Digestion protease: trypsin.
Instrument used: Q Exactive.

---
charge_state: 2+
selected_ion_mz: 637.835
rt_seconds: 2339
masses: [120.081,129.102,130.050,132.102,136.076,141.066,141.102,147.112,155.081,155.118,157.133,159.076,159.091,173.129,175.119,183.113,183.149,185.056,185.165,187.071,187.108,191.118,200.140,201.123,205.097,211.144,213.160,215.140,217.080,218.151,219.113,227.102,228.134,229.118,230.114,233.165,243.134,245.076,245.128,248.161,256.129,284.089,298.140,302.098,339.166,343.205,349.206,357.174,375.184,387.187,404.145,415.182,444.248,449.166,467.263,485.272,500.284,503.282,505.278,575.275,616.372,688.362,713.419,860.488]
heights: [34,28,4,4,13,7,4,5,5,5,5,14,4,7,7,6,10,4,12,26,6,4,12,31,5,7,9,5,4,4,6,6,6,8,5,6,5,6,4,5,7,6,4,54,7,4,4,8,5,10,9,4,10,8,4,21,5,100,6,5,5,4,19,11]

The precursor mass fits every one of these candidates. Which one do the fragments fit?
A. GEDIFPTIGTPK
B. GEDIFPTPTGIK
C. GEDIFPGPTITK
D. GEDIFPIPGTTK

The answer is D. Matched b and y ions: 7 for A, 7 for B, 8 for C and 10 for D.

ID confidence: confident
Fragment matches:
| m/z | ion |
|---|---|
| 120.081 | imm(F) |
| 129.102 | y1-H2O |
| 147.112 | y1 |
| 155.081 | PG internal |
| 159.076 | a2 |
| 183.149 | PI-CO internal |
| 187.071 | b2 |
| 201.123 | DI-CO internal |
| 211.144 | PI internal |
| 217.080 | ED-CO internal |
| 229.118 | DI internal |
| 245.076 | ED internal |
| 245.128 | FP internal |
| 248.161 | y2 |
| 256.129 | PGT internal |
| 284.089 | b3-H2O |
| 302.098 | b3 |
| 349.206 | y3 |
| 357.174 | PGTT internal |
| 387.187 | a4 |
| 415.182 | b4 |
| 485.272 | y5-H2O |
| 503.282 | y5 |
| 616.372 | y6 |
| 713.419 | y7 |
| 860.488 | y8 |